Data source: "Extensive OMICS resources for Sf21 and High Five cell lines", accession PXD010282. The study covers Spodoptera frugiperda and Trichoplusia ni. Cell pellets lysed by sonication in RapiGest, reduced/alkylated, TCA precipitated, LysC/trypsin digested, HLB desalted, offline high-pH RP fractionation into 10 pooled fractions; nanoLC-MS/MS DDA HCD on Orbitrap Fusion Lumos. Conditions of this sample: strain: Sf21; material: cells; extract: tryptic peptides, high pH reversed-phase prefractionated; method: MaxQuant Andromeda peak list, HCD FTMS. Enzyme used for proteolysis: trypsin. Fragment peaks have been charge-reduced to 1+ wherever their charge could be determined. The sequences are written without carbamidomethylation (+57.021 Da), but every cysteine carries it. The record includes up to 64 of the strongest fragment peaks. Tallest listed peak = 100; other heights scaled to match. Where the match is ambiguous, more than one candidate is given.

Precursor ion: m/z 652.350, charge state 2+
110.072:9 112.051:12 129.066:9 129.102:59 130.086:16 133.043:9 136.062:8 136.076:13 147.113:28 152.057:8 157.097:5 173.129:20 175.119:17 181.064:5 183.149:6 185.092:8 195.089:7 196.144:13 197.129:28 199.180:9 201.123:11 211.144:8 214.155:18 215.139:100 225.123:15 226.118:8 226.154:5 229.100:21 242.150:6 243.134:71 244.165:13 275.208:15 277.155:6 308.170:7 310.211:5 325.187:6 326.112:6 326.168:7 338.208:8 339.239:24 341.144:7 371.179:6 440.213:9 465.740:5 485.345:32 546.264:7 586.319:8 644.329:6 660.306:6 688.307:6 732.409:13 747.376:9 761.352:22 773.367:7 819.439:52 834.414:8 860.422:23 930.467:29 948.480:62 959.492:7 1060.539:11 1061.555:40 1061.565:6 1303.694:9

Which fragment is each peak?
| m/z | ion |
|---|---|
| 147.113 | y(1) |
| 275.208 | y(2) |
| 485.345 | y(4) |
| 732.409 | y(6) |
| 819.439 | y(7) |
| 948.480 | y(8) |
| 1061.565 | y(9) |
| 243.134 | b(2) |
| 129.102 | y(1)-H2O |
| 130.086 | y(1)-NH3 |
| 930.467 | y(8)-H2O |
| 465.740 | y(8)-H2O 2+ |
| 225.123 | b(2)-H2O |
| 338.208 | b(3)-H2O |
| 215.139 | a(2) |
| 1303.694 | parent |
| 183.149 | internal-PL-CO |
| 211.144 | internal-PL |
| 339.239 | internal-PLK |
| 133.043 | Imm-C(cam) |

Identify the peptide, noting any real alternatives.
- ELIESSCPLKK: almost certain